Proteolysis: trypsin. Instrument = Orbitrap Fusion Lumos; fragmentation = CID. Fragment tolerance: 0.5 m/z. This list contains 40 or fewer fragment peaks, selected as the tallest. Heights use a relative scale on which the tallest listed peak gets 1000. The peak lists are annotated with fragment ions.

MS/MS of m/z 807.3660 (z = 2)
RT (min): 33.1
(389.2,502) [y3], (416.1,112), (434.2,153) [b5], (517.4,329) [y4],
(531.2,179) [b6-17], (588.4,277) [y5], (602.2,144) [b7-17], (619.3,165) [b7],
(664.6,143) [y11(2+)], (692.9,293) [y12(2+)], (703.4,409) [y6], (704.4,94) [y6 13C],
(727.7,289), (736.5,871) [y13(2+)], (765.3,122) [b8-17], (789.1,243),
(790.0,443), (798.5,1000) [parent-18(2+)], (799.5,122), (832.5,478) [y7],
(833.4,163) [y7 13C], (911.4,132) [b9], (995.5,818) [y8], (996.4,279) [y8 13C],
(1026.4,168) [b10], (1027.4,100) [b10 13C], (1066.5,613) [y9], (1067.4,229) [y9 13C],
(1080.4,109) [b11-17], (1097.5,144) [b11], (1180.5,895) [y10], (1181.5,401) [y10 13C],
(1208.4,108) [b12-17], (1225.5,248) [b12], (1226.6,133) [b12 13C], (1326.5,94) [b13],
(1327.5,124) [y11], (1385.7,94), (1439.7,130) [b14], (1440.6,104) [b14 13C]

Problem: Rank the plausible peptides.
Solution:
* AASGFNAM[+31.9898]EDAQTLR | very likely, 90%

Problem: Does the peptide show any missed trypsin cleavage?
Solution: None were missed.

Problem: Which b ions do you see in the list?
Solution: b5, b7, b9, b10, b11, b12, b13 and b14.

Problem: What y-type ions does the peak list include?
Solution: y3, y4, y5, y6, y7, y8, y9, y10, y11, y12 and y13.